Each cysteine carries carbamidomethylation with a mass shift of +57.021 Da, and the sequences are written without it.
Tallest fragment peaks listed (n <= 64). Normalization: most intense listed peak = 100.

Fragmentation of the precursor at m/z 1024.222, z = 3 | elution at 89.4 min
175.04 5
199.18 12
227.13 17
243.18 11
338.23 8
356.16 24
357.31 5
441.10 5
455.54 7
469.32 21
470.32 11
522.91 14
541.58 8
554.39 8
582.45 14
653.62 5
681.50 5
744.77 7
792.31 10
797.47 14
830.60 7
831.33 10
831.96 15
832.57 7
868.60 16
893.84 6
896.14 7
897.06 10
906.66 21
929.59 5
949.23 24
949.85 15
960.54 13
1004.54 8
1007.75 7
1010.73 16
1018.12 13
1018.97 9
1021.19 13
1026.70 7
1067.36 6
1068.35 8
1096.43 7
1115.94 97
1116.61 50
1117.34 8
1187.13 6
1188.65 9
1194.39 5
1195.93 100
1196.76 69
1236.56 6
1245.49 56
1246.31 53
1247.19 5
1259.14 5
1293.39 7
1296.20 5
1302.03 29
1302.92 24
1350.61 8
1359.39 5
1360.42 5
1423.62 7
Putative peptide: LLELLVCPLTKEPLEYDAAREELISR
Match probability: 0.90
Close rivals: none close
Chemical formula: C137H228N34O43S
Matched intensity: 49%
Backbone bonds with an ion: 12 of 25
Measured neutral mass: 3069.644 Da
Residues whose order the peaks leave open: T10-K11, P13-D17, A18-S25
Fragment annotation:
175.04	y1
199.18	a2
227.13	b2
338.23	b3-H2O
356.16	b3
469.32	b4
522.91	y9 2+
554.39	a5
582.45	b5
681.50	b6
797.47	y20 3+
830.60	y21 3+
831.33	y14 2+
896.14	y15 2+
949.23	y24 3+
1010.73	y17 2+
1026.70	y9-H2O
1067.36	y18 2+
1115.94	y19 2+
1195.93	y20 2+
1245.49	y21 2+
1302.03	y22 2+

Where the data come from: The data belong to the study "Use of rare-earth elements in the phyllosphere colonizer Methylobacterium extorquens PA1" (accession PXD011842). Species: Methylorubrum extorquens PA1. Enzymatic digestion was performed using trypsin. Fragmentation was carried out by HCD, with Orbitrap Fusion as the instrument. Fragment m/z values are accurate only to about 0.5.